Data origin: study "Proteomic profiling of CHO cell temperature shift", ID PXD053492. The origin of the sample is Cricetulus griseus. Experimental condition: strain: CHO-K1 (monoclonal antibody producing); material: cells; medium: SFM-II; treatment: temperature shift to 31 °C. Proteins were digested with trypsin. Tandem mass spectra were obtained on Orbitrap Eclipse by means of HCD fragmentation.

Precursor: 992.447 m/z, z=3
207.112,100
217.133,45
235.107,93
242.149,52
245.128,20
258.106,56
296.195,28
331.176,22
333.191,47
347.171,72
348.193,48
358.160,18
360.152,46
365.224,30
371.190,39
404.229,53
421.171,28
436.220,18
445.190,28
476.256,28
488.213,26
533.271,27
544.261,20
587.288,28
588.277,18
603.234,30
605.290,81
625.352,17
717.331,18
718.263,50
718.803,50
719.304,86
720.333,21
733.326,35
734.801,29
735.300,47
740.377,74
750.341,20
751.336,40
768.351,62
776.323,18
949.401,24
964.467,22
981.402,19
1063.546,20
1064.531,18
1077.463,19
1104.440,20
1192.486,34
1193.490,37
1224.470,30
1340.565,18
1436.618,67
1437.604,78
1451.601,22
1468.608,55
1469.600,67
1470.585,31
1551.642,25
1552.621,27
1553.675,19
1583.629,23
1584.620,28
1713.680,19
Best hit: not identified
Measured neutral mass: 2974.319 Da